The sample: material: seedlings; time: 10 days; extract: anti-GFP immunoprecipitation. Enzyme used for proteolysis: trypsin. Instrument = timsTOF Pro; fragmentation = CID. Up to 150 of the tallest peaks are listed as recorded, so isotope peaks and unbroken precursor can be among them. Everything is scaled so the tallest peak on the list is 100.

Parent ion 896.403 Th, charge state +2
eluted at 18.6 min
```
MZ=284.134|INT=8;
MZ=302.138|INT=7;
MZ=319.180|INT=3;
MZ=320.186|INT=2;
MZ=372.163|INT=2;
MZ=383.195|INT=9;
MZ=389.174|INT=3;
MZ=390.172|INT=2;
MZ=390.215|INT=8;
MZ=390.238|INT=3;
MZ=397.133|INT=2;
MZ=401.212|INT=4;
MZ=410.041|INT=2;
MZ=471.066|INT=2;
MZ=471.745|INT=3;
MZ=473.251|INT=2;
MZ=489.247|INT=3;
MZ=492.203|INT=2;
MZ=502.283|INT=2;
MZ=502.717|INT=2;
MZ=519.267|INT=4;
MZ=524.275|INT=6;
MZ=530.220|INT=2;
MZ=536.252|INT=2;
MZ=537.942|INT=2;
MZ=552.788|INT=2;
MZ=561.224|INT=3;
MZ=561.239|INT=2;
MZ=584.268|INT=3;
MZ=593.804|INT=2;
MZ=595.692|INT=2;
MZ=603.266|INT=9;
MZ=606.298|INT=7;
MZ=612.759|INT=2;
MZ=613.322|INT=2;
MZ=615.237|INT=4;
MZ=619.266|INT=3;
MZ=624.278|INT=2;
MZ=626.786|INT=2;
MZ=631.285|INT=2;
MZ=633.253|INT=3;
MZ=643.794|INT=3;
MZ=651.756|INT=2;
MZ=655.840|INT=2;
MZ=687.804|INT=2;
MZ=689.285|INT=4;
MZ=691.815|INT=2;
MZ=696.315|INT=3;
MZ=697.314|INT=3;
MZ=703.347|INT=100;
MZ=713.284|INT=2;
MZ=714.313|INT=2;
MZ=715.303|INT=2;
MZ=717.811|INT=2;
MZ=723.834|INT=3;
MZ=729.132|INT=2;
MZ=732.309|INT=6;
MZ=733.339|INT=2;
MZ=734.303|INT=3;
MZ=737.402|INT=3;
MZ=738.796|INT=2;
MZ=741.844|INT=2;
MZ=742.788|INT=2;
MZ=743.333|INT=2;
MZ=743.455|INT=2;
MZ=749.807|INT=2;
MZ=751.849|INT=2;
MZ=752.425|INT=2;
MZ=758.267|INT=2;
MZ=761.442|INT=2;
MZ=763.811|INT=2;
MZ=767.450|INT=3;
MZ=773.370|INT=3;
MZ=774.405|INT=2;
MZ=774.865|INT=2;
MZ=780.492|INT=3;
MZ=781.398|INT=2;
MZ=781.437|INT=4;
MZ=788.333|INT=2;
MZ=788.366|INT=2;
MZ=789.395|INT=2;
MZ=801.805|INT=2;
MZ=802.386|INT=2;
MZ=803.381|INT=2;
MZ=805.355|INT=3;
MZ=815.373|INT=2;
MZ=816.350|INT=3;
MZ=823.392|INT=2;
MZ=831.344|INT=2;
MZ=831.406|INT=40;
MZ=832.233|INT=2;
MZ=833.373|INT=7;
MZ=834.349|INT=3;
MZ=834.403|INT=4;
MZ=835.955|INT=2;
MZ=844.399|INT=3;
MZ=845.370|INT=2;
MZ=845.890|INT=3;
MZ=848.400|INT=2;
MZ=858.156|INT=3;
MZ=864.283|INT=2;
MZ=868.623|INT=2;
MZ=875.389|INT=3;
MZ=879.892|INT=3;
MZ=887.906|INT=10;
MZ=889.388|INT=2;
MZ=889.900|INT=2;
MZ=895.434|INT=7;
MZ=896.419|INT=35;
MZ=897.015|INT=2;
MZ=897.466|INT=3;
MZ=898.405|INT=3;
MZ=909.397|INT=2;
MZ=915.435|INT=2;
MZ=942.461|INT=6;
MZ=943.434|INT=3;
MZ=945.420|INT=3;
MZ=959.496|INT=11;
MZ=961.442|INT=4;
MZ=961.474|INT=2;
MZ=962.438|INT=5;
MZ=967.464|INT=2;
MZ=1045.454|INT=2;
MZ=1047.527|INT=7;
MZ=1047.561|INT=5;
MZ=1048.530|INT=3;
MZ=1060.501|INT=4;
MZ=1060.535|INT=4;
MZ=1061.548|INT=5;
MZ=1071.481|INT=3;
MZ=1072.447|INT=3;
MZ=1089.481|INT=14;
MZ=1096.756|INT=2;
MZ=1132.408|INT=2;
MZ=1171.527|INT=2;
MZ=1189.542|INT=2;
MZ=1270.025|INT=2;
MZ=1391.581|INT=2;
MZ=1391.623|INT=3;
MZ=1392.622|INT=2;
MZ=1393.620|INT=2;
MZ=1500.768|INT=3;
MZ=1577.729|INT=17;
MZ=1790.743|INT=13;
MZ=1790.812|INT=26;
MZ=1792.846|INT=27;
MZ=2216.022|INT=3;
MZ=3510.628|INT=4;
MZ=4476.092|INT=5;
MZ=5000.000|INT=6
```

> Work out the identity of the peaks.
m/z 703.347: y7
m/z 831.406: y8
m/z 896.419: precursor 2+
m/z 1577.729: y15
m/z 1089.481: b10
m/z 887.906: precursor-NH3 2+
m/z 383.195: b4-H2O
m/z 603.266: b6
m/z 390.215: y4
m/z 833.373: b8
m/z 606.298: y6
m/z 302.138: b3
m/z 732.309: b7
m/z 401.212: b4
m/z 1060.501: y10
m/z 1072.447: b10-NH3
m/z 1071.481: b10-H2O
m/z 1391.623: y13
m/z 319.180: y3
m/z 696.315: y13 2+
m/z 643.794: y12-H2O 2+
m/z 389.174: internal-SVSD
m/z 1392.622: y13 M+1
m/z 1393.620: y13 M+2
m/z 687.804: y13-NH3 2+
m/z 714.313: b7-H2O

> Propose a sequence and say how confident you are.
DVSVSDETQQPSEASGR
Est. probability: 0.99

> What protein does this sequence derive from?
DENN domain and WD repeat-containing protein SCD1 (SCD1, Q8RXA7), residues 775 to 791 (not unique: other genes encoding it, 1).

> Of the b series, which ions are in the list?
b3, b4, b6, b7, b8 and b10.

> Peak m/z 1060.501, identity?
m/z 1060.501 is identified as y10, representing the last 10 residues (TQQPSEASGR), charge 1+.

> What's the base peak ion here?
Ion: y7. m/z: 703.347. Corresponds to the last 7 residues (PSEASGR), charge 1+.